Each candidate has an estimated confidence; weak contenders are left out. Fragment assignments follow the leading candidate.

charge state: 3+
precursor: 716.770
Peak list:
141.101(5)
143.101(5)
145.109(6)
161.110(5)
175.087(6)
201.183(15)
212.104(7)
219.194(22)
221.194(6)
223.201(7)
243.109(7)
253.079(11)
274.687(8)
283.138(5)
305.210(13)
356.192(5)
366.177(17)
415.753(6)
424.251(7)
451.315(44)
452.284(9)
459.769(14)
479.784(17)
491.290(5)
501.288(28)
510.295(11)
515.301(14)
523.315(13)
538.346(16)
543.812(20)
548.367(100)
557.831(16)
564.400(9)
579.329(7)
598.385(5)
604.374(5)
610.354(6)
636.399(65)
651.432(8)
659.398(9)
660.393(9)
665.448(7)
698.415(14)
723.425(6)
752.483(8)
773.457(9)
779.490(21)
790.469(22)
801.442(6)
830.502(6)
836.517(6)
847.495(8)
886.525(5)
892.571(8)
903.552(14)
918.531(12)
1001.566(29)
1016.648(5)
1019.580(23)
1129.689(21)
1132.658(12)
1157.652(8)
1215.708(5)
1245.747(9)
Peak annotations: 451.315 = y1, 548.367 = y2, 274.687 = y2^2+, 790.469 = y4, 903.552 = y5, 1016.648 = y6, 452.284 = b1, 523.315 = b2, 636.399 = b3, 847.495 = b5, 918.531 = b6, 1019.580 = b7, 1132.658 = b8, 1245.747 = b9, 659.398 = y3-NH3, 886.525 = y5-NH3, 1001.566 = b7-H2O, 212.104 = PN internal, 243.109 = NQ internal, 283.138 = PNA internal, 356.192 = LNQ internal, 610.354 = PNATIL internal, 305.210 = intact tag
Interpretation: (+304.21)-FALPNATILLNQPK(+304.21) (prob. 0.99)
PTMs: an iTRAQ 8-plex tag on the N-terminus and an iTRAQ 8-plex tag on K14; Matched intensity: 50%; Bond coverage: 11 of 13; Species: Phaeodactylum tricornutum; Precursor neutral mass: 2147.288 Da

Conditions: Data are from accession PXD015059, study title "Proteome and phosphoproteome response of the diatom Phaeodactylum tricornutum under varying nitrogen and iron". Source species: Phaeodactylum tricornutum. Conditions of this sample: material: cells. Proteins were subjected to digestion with trypsin. What were the spectra measured on? LTQ Orbitrap Velos.